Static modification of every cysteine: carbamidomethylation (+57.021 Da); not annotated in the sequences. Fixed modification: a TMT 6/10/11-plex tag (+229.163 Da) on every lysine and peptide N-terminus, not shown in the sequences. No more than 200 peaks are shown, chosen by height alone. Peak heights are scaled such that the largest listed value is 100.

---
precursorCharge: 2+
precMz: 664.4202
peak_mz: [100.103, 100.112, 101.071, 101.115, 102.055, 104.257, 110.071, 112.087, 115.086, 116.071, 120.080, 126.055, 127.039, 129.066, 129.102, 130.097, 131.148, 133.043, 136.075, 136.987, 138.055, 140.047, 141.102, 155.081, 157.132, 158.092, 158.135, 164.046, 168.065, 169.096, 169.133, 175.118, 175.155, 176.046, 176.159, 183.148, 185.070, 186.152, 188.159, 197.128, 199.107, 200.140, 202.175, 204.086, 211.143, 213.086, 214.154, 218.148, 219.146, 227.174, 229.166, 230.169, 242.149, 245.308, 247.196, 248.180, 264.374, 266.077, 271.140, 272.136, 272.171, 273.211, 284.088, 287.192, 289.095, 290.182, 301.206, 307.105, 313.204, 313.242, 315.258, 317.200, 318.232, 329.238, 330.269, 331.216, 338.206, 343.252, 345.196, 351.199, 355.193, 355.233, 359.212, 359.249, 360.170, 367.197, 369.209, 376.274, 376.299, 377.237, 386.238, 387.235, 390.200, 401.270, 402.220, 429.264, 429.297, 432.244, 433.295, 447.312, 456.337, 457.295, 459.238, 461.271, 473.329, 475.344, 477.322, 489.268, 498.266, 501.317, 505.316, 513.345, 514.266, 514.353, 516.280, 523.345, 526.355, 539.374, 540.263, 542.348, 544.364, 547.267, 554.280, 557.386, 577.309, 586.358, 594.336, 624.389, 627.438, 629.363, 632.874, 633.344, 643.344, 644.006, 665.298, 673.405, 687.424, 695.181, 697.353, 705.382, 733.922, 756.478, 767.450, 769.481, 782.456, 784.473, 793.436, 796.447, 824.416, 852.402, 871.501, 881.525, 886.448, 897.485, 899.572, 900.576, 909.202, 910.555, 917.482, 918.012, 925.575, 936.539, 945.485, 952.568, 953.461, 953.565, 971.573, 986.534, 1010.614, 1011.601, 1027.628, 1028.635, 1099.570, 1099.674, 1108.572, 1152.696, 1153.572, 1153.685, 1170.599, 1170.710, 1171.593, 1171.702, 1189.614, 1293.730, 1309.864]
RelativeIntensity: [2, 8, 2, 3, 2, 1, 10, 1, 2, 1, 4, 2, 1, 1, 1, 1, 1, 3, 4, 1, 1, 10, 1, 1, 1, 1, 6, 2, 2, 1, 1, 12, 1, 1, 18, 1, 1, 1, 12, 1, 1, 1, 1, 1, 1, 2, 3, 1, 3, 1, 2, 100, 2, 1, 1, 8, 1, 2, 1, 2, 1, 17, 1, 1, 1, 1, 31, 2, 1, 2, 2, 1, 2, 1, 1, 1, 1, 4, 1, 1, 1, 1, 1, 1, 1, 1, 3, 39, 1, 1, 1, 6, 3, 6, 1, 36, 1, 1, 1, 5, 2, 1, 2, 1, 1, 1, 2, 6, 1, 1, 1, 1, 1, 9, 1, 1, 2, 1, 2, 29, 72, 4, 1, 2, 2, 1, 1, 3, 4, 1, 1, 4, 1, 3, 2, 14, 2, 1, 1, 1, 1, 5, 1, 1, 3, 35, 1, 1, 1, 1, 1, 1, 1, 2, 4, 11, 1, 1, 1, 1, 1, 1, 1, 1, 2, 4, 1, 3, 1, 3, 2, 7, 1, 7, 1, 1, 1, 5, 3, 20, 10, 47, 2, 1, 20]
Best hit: AQLLEPAK
ID confidence: secure, 99%
Precursor mass error: -1.4 ppm | Bonds covered: 7 of 7 | Species: Nematostella vectensis | Neutral mass: 1326.826 Da | Stretches of unproven order: none
Annotation:
- 230.169: whole tag
- 544.364: y3
- 376.274: y1
- 429.264: b2
- 784.473: b5
- 301.206: b1
- 542.348: b3
- 273.211: a1
- 673.405: y4
- 514.353: a3
- 401.270: a2
- 756.478: a5
- 447.312: y2
- 899.572: y6
- 101.071: imm. Q
- 102.055: imm. E
- 1027.628: y7
- 526.355: y3-H2O
- 881.525: b6
- 952.568: b7
- 767.450: b5-NH3
- 505.316: y7-H2O^2
- 1010.614: y7-NH3
- 355.233: internal-QLL
- 359.249: y1-NH3
- 131.148: reporter

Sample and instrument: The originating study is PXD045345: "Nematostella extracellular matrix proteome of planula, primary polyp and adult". Derived from Nematostella vectensis. Sample details: material: decellularized mesoglea (extracellular matrix). Digestion was done with trypsin. The instrument was Q Exactive.